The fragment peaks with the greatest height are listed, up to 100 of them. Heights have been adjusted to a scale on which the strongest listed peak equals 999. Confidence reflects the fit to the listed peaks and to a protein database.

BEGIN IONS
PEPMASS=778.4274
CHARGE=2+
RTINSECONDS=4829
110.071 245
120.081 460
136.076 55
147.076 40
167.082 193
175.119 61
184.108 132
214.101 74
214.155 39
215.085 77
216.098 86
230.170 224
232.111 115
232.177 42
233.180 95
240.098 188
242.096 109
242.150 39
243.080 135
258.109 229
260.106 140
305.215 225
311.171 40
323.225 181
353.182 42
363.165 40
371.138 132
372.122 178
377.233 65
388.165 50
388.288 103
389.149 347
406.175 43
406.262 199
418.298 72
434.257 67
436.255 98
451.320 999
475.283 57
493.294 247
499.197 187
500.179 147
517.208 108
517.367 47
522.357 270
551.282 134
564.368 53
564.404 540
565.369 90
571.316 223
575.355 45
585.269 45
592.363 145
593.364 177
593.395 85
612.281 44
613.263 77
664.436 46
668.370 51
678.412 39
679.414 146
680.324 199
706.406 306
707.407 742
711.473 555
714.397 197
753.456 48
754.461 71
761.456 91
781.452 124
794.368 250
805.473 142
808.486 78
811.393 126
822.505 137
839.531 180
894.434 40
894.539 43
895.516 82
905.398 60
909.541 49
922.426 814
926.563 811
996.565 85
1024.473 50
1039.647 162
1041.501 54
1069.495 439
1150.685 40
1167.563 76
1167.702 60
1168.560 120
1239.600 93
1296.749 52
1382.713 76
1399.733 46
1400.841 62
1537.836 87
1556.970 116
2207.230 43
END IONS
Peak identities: 451.320 is y1+, 564.404 is y2+, 711.473 is y3+, 839.531 is y4+, 926.563 is y5+, 1039.647 is y6+, 1167.702 is y7+, 1296.749 is y8+, 714.397 is y9++, 260.106 is b2+, 389.149 is b3+, 517.208 is b4+, 822.505 is y4-NH3+, 909.541 is y5-NH3+, 1150.685 is y7-NH3+, 575.355 is y7-H2O++, 242.096 is b2-H2O+, 243.080 is b2-NH3+, 371.138 is b3-H2O+, 372.122 is b3-NH3+, 499.197 is b4-H2O+, 500.179 is b4-NH3+, 612.281 is b5-H2O+, 613.263 is b5-NH3+, 232.111 is a2+, 363.165 is internal-SQF, 120.081 is F immonium, 305.215 is intact tag
Proposed sequence: QMEQISQFLK(tmtpro) [near certain, 99%]
Mods: a TMTpro tag on K10; Chemical formula: C63[13C]7H115N15[15N]2O20S; Calculated monoisotopic mass: 1554.8401 Da; Bond coverage: 9 of 9; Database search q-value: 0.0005; From protein: Transgelin-3 (Tagln3, P37805); Precursor neutral mass: 1554.840 Da; Order not fixed by the main ion series: none

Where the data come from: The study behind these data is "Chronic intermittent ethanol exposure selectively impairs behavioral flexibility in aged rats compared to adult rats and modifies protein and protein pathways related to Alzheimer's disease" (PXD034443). In terms of species, the sample is from Rattus norvegicus. Experimental condition: material: hippocampus; time: young adult (8 weeks old at start); tmt mix: ethanol gavage and water gavage rats; fraction: 1. For digestion, trypsin was used. Analysis was carried out on Q Exactive HF.